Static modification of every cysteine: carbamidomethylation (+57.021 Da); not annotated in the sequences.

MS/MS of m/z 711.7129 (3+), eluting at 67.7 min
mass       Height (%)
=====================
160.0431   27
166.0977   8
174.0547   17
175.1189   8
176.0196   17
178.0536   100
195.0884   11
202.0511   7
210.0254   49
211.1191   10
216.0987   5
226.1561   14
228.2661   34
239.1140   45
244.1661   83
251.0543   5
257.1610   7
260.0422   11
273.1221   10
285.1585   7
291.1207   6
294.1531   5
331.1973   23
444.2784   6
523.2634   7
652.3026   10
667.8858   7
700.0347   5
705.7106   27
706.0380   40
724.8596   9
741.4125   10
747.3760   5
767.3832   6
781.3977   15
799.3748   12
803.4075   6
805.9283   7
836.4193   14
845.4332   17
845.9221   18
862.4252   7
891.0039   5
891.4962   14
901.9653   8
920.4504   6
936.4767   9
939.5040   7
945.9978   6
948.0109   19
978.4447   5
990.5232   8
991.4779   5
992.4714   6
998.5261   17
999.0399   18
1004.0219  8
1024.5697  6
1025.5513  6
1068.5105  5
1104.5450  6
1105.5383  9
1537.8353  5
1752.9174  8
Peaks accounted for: y2 244.17; y3 331.20; y4 444.28; y9 1024.57; y12++ 667.89; y13++ 741.41; y14++ 805.93; y16++ 891.00; y17++ 948.01; y18++ 998.53; b2 239.11; b5 523.26; b6 652.30; b7 799.37; b13++ 724.86; b14++ 781.40; b15++ 845.43; b16++ 901.97; y2-H2O 226.16; y17-NH3++ 939.50; b15-H2O++ 836.42; b17-H2O++ 936.48; a2 211.12; parent-H2O+++ 705.71; parent-NH3+++ 706.04; int TN 216.10; int TNG 273.12; int NGL 285.16
Call: HTNGLEFPGRPQNLQLSPK
How sure: 99%
Formula: C94H149N29O28
Calculated monoisotopic mass: 2132.1127 Da
Residues whose order the peaks leave open: G4-L5, P8-R10, P11-N13, P18-K19

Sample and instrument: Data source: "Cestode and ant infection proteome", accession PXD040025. Species sampled: Temnothorax nylanderi. The digesting enzyme was trypsin. How were the spectra acquired? On Q Exactive HF, using HCD.